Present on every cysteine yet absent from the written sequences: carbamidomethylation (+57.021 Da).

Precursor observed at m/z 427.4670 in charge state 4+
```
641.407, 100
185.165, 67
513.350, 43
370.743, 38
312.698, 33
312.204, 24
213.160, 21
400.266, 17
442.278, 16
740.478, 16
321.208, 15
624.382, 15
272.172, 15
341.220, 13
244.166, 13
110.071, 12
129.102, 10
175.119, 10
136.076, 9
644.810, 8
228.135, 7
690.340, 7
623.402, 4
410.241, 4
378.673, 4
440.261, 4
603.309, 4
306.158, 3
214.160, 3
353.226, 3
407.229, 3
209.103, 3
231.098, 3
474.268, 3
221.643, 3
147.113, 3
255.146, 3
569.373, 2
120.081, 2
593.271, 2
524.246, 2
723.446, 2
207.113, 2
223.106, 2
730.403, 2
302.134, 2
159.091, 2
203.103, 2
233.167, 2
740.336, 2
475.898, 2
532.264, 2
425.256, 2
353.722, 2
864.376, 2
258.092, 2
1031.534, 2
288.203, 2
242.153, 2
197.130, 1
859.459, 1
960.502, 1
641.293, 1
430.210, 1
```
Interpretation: LPAHPCATECKPAVR (confidence 90%)
Mods: only the fixed ones; Elemental formula: C72H119N23O21S2; Intensity explained: 10%; Backbone bonds with an ion: 8 of 14; Taxon: Bos taurus
Fragment matches:
```
641.407, 100 = ?
185.165, 67 = ?
513.350, 43 = ?
370.743, 38 = ?
312.698, 33 = ?
312.204, 24 = ?
213.160, 21 = ?
400.266, 17 = ?
442.278, 16 = y4+
740.478, 16 = ?
321.208, 15 = ?
624.382, 15 = ?
272.172, 15 = ?
341.220, 13 = ?
244.166, 13 = ?
110.071, 12 = Imm-H
129.102, 10 = ?
175.119, 10 = y1+
136.076, 9 = ?
644.810, 8 = y11++
228.135, 7 = ?
690.340, 7 = ?
623.402, 4 = ?
410.241, 4 = ?
378.673, 4 = ?
440.261, 4 = ?
603.309, 4 = ?
306.158, 3 = ?
214.160, 3 = ?
353.226, 3 = ?
407.229, 3 = ?
209.103, 3 = ?
231.098, 3 = ?
474.268, 3 = ?
221.643, 3 = y4++
147.113, 3 = ?
255.146, 3 = ?
569.373, 2 = ?
120.081, 2 = ?
593.271, 2 = ?
524.246, 2 = ?
723.446, 2 = ?
207.113, 2 = ?
223.106, 2 = ?
730.403, 2 = y6+
302.134, 2 = ?
159.091, 2 = ?
203.103, 2 = ?
233.167, 2 = ?
740.336, 2 = y13-NH3++
475.898, 2 = y12+++
532.264, 2 = ?
425.256, 2 = y4-NH3+
353.722, 2 = ?
864.376, 2 = ?
258.092, 2 = ?
1031.534, 2 = y9+
288.203, 2 = ?
242.153, 2 = ?
197.130, 1 = ?
859.459, 1 = y7+
960.502, 1 = y8+
641.293, 1 = ?
430.210, 1 = y11+++
```

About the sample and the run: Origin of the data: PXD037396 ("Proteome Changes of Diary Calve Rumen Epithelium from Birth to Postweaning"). The material is from Bos taurus. Proteins were proteolysed with trypsin. Tandem mass spectra were obtained on Q Exactive HF by means of HCD fragmentation.